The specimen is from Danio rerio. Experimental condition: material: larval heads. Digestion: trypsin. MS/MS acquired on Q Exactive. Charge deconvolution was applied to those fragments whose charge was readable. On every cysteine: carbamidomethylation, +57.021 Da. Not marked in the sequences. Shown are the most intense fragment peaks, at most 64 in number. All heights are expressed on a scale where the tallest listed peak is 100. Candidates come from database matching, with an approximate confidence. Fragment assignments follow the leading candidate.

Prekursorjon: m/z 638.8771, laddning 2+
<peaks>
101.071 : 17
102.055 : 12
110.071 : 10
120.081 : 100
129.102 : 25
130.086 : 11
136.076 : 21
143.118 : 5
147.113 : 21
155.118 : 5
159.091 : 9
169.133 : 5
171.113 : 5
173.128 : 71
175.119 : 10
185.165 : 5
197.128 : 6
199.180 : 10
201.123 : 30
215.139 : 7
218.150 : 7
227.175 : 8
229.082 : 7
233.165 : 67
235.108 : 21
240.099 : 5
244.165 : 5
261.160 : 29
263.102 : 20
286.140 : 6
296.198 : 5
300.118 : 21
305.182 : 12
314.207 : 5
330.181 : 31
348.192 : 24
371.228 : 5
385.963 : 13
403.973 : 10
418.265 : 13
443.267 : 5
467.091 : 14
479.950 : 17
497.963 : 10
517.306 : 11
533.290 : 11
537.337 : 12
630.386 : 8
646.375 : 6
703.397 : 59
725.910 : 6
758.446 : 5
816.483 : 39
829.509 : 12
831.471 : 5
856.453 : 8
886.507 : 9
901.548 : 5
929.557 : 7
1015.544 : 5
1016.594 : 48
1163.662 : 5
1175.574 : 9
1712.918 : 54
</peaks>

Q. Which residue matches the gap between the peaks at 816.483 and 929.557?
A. A difference of 113.074 is observed; it matches leucine or isoleucine (L/I), residue mass 113.084.

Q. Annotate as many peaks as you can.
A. 120.081 -> imm(F) | 129.102 -> y1-H2O | 130.086 -> y1-NH3 | 143.118 -> internal LG-CO | 147.113 -> y1 | 171.113 -> internal LG | 199.180 -> internal LL-CO | 201.123 -> y2-NH3 | 218.150 -> y2 | 227.175 -> internal LL | 233.165 -> a2 | 235.108 -> internal FS | 261.160 -> b2 | 286.140 -> internal GID | 296.198 -> internal SLL-H2O | 305.182 -> y3 | 314.207 -> internal SLL | 330.181 -> b3-H2O | 348.192 -> b3 | 371.228 -> internal SLLG | 418.265 -> y4 | 443.267 -> b4-H2O | 533.290 -> y5 | 646.375 -> y6 | 703.397 -> y7 | 816.483 -> y8 | 929.557 -> y9 | 1016.594 -> y10 | 1163.662 -> y11

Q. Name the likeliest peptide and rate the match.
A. LFSLLGIDLSAK, very strong

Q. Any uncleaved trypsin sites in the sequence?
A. Count: 0.

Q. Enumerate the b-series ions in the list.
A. b2 and b3.

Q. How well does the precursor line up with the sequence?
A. The calculated m/z equals 638.8792; accordingly, the error equals -3.3 ppm.

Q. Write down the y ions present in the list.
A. y1, y2, y3, y4, y5, y6, y7, y8, y9, y10 and y11.